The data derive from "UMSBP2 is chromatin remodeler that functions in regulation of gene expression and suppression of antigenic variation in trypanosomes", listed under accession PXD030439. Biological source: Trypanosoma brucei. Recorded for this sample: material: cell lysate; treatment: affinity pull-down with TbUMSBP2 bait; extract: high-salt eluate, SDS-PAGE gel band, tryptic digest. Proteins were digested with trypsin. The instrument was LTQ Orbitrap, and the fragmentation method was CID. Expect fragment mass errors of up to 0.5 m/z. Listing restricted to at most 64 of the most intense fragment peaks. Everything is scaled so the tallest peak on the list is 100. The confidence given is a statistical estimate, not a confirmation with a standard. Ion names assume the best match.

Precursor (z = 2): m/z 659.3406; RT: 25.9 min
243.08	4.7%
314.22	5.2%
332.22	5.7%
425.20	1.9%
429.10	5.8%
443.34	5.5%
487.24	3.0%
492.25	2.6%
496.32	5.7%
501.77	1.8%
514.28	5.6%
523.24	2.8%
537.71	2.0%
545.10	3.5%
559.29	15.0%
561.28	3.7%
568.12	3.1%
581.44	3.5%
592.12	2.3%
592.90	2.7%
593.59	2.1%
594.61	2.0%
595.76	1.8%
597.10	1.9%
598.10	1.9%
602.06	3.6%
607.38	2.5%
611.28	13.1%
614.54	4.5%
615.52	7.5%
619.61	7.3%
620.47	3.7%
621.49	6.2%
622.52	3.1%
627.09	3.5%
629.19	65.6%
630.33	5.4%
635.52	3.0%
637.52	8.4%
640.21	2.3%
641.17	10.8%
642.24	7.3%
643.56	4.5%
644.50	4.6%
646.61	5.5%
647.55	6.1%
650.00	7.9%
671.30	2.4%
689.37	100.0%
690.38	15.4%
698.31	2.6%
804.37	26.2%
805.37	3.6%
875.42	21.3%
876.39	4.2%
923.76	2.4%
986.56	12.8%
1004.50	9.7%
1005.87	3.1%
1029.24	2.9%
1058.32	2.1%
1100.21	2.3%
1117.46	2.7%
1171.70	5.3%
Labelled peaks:
m/z 332.22: y3
m/z 689.37: y6
m/z 804.37: y7
m/z 875.42: y8
m/z 1004.50: y9
m/z 559.29: y10²⁺
m/z 443.34: b4
m/z 514.28: b5
m/z 629.19: b6
m/z 986.56: b9
m/z 1171.70: b11
m/z 425.20: b4-H2O
m/z 496.32: b5-H2O
m/z 611.28: b6-H2O
m/z 630.33: b6+i
m/z 690.38: y6+i
m/z 876.39: y8+i
First choice: SILEADPPYNAK (prob. 99%)
PTMs: none
Precursor error: +4.1 ppm
Explained intensity: 64%
Bonds covered: 7 of 11
Protein's organism: Trypanosoma brucei
Order taken from the database: S1-I2, P7-Y9, N10-A11